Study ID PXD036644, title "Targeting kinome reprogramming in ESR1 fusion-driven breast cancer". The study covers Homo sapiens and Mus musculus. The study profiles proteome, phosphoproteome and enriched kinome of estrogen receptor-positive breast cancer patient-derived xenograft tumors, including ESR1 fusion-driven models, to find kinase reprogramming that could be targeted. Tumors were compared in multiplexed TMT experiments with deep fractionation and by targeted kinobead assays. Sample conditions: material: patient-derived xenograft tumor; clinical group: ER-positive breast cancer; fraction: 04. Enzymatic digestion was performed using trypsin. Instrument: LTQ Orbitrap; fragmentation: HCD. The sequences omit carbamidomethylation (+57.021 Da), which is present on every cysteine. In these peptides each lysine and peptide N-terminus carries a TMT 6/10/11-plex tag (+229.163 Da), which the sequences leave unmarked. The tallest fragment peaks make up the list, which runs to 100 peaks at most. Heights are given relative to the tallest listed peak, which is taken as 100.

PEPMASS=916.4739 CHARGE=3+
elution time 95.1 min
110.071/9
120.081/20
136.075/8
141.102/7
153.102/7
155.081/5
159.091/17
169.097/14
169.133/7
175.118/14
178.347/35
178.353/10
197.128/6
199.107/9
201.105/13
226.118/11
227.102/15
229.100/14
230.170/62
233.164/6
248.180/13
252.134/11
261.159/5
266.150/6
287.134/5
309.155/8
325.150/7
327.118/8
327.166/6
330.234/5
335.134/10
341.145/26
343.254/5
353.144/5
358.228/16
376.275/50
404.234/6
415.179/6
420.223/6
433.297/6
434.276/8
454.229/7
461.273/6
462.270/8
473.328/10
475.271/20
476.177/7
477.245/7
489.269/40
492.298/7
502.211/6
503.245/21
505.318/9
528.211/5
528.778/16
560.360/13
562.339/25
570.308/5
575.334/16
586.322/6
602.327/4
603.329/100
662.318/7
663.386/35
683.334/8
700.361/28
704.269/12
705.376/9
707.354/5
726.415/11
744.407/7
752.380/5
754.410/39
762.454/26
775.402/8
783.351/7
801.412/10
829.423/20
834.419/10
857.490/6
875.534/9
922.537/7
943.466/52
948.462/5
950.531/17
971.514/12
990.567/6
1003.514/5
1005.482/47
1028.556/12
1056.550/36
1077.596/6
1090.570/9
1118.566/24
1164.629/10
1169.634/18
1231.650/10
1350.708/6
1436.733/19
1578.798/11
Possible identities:
#1 SSAQPENLIPMWSSDIVTGEK (0.90)
Modified residues: only the fixed ones
Error: -9.3 ppm
Matched intensity: 44%
Backbone bonds with an ion: 17 of 20
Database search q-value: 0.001
Species: Homo sapiens
Neutral mass: 2746.400 Da
Residues whose order the peaks leave open: S1-S2, P5-E6, P10-M11
Annotation:
603.329 → b4
230.170 → tag ion
943.466 → b7
376.275 → y1
1056.550 → b8
663.386 → y4
341.145 → internal PEN
762.454 → y5
562.339 → y3
475.271 → b3
829.423 → b6
1169.634 → b9
159.091 → imm. W
575.334 → a4
704.269 → internal PMWSSD
1028.556 → a8
1578.798 → y12
1164.629 → y9
505.318 → y2
875.534 → y6
476.177 → internal WSSD
454.229 → internal PENL
990.567 → y7
1077.596 → y8
404.234 → b2
502.211 → internal PMWS
415.179 → internal PMW
1350.708 → y10
287.134 → internal SAQ